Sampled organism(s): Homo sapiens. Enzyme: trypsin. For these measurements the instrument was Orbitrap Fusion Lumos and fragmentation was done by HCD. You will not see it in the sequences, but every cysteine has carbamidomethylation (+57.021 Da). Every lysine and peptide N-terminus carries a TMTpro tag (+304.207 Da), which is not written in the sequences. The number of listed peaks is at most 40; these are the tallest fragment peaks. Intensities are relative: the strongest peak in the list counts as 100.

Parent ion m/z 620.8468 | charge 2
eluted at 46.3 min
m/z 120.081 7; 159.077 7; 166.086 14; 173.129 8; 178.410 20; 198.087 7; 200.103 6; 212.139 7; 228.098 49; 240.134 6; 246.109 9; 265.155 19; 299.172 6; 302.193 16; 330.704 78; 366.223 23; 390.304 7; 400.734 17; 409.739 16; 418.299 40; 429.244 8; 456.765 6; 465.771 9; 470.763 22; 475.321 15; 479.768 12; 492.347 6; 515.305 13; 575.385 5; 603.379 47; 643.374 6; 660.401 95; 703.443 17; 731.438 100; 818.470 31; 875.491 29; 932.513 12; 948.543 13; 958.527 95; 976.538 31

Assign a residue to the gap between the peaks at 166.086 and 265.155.
gap=99.069; residue=valine (V); residue mass=99.068

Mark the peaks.
166.086 (y1) | 265.155 (y2) | 418.299 (b1) | 475.321 (b2) | 603.379 (b3) | 660.401 (b4) | 731.438 (b5) | 818.470 (b6) | 875.491 (b7) | 976.538 (b8) | 643.374 (b4-NH3) | 958.527 (b8-H2O) | 390.304 (a1) | 575.385 (a3) | 703.443 (a5) | 948.543 (a8) | 159.077 (internal AS) | 228.098 (internal SGT-H2O) | 246.109 (internal SGT) | 120.081 (Imm-F)

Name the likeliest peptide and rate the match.
#1 IGQGASGTVF - secure

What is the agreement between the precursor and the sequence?
Computed m/z 620.8465, giving +0.5 ppm error.

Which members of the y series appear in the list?
y1 and y2.

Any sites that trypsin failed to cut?
Zero missed sites.